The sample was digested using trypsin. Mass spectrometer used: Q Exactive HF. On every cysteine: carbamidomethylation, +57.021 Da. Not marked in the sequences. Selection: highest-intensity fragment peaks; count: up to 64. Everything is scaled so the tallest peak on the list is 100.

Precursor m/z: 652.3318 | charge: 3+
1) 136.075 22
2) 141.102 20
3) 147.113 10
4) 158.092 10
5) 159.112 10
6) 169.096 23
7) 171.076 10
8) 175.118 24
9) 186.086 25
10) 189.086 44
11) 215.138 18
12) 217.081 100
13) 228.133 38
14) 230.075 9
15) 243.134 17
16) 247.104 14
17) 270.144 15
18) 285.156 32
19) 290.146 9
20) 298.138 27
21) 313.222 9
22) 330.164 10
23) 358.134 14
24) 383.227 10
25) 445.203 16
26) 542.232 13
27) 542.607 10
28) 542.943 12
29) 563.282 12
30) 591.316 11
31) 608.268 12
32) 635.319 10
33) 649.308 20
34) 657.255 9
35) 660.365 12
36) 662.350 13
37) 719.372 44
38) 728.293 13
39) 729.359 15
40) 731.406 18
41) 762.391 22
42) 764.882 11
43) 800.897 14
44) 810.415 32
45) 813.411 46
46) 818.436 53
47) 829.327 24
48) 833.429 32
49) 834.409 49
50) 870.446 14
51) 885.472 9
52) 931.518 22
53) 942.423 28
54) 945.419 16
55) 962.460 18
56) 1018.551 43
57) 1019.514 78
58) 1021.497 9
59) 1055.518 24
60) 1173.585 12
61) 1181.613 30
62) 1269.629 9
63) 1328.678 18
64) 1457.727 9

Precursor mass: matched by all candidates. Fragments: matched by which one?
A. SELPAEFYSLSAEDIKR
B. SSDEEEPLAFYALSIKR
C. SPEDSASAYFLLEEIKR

A = SELPAEFYSLSAEDIKR. Ion matches (b and y): 15 for A, 1 for B and 1 for C.

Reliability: 0.99
Identified fragments: 136.075 -> Y immonium, 158.092 -> y1-NH3, 175.118 -> y1, 189.086 -> a2, 217.081 -> b2, 298.138 -> internal PAE, 330.164 -> b3, 542.607 -> y14(3+), 542.943 -> y14(3+) iso1, 591.316 -> y10(2+), 608.268 -> internal PAEFY, 660.365 -> y5, 729.359 -> y12(2+), 731.406 -> y6, 764.882 -> y13(2+), 813.411 -> y14(2+), 818.436 -> y7, 931.518 -> y8, 1018.551 -> y9, 1181.613 -> y10, 1328.678 -> y11, 1457.727 -> y12
Another precursor seems to contribute: DGGQYPATLLLTADHDDR (3+, m/z 653.31): 230.075 -> b3, 290.146 -> y2, 358.134 -> b4, 542.232 -> y4, 657.255 -> y5, 728.293 -> y6, 942.423 -> y8